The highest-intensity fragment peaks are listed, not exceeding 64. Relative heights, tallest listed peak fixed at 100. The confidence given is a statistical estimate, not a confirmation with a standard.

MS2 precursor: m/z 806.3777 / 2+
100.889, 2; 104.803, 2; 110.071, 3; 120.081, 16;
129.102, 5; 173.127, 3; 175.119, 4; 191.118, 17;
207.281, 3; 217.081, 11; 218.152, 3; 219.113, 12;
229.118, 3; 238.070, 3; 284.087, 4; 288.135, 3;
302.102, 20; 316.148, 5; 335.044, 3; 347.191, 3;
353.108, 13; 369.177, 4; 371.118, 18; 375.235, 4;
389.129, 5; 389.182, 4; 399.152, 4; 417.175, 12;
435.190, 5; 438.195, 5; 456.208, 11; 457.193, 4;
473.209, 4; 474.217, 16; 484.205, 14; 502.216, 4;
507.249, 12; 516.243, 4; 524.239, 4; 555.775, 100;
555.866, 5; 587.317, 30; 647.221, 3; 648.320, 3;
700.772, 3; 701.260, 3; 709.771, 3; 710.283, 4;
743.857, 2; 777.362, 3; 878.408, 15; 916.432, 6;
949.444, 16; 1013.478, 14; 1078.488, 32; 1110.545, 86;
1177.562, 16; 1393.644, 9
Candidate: AFSEVEATEEATEAK - 90%
Matched intensity: 29%
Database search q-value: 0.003
Peak identities:
100.889, 2 "unknown"; 104.803, 2 "unknown"; 110.071, 3 "unknown"; 120.081, 16 "Imm-F";
129.102, 5 "y1-18"; 173.127, 3 "unknown"; 175.119, 4 "unknown"; 191.118, 17 "a2";
207.281, 3 "unknown"; 217.081, 11 "unknown"; 218.152, 3 "y2"; 219.113, 12 "b2";
229.118, 3 "unknown"; 238.070, 3 "unknown"; 284.087, 4 "unknown"; 288.135, 3 "b3-18";
302.102, 20 "unknown"; 316.148, 5 "internal-SEV"; 335.044, 3 "unknown"; 347.191, 3 "y3";
353.108, 13 "unknown"; 369.177, 4 "unknown"; 371.118, 18 "unknown"; 375.235, 4 "unknown";
389.129, 5 "unknown"; 389.182, 4 "y7^2"; 399.152, 4 "unknown"; 417.175, 12 "b4-18";
435.190, 5 "b4"; 438.195, 5 "unknown"; 456.208, 11 "unknown"; 457.193, 4 "unknown";
473.209, 4 "unknown"; 474.217, 16 "unknown"; 484.205, 14 "unknown"; 502.216, 4 "unknown";
507.249, 12 "unknown"; 516.243, 4 "b5-18"; 524.239, 4 "unknown"; 555.775, 100 "unknown";
555.866, 5 "unknown"; 587.317, 30 "unknown"; 647.221, 3 "unknown"; 648.320, 3 "y6";
700.772, 3 "unknown"; 701.260, 3 "unknown"; 709.771, 3 "unknown"; 710.283, 4 "unknown";
743.857, 2 "unknown"; 777.362, 3 "y7"; 878.408, 15 "y8"; 916.432, 6 "unknown";
949.444, 16 "y9"; 1013.478, 14 "unknown"; 1078.488, 32 "y10"; 1110.545, 86 "unknown";
1177.562, 16 "y11"; 1393.644, 9 "y13"
Likely also present: EGDSIPPDVDPDTVR (2+, m/z 806.38): y1 175.12, y3 375.24, b4 389.13, b5 502.22, y5 587.32, y8 916.43, y10 1110.55

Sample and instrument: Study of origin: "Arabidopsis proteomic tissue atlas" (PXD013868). Taxon: Arabidopsis thaliana. Sample details: strain: Columbia-0; genotype: wild type. Proteins were proteolysed with trypsin. Run on Q Exactive HF, fragmented with HCD.